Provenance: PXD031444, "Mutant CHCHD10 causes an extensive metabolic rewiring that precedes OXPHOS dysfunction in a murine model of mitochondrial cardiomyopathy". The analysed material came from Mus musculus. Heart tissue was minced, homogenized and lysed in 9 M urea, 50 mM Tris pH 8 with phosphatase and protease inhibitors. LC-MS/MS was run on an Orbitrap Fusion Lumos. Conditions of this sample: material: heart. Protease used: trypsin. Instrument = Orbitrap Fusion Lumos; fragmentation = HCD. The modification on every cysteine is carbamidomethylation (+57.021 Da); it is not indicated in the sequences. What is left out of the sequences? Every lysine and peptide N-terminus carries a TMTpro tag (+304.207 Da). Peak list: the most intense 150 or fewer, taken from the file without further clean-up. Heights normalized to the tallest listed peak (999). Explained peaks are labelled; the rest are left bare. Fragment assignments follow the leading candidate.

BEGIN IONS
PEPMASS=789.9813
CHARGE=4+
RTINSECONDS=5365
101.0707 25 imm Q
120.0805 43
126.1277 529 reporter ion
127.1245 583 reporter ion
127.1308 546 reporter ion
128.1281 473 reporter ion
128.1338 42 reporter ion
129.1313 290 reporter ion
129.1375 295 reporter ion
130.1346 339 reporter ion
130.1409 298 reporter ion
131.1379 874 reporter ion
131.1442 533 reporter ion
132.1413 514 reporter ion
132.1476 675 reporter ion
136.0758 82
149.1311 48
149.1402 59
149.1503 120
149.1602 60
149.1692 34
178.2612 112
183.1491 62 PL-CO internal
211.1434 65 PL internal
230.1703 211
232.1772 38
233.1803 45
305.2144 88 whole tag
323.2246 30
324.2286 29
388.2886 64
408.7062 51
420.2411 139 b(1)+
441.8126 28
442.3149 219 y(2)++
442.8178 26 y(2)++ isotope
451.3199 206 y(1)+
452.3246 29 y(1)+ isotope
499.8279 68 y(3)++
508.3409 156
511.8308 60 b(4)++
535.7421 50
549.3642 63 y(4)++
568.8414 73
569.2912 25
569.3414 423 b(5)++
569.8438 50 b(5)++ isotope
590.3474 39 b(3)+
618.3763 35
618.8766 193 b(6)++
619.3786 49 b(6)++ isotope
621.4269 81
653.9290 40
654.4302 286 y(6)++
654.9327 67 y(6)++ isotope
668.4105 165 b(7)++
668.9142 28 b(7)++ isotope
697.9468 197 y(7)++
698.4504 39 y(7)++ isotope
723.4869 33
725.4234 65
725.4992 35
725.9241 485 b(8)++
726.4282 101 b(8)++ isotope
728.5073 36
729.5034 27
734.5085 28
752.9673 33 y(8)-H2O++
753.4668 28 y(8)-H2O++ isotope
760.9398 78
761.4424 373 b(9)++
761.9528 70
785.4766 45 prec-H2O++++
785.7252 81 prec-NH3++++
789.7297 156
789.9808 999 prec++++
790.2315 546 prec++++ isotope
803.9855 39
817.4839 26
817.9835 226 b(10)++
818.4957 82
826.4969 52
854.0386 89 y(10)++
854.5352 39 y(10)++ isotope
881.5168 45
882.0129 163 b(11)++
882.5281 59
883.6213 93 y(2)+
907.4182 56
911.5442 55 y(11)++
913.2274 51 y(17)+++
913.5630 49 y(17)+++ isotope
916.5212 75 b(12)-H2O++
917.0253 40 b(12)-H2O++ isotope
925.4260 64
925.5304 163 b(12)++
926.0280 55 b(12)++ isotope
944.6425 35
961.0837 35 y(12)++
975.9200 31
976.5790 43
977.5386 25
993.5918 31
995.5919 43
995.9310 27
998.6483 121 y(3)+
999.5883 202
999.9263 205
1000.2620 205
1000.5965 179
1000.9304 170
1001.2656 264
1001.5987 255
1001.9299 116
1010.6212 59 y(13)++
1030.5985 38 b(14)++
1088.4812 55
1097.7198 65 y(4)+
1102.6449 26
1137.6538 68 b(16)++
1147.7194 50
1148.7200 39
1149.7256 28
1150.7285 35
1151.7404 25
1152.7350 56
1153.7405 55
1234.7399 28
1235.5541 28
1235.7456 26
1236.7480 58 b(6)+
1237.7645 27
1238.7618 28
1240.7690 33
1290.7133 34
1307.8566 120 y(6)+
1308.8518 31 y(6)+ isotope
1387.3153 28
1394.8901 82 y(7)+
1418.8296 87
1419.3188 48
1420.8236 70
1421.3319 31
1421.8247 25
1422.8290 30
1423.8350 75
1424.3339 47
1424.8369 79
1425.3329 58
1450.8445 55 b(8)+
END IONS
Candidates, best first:
* DGLKDVVDALQSPLVDKK (99%)
Modified residues: only the fixed ones
Precursor error: +1.6 ppm
Intensity explained: 71%
Bond coverage: 15 of 17
Protein match: Acyl-coenzyme A thioesterase 1 (Acot1, O55137)
Location: 287-304
Organism: Mus musculus
Neutral mass: 3155.896 Da
Order not shown by the fragments: G2-L3, P13-L14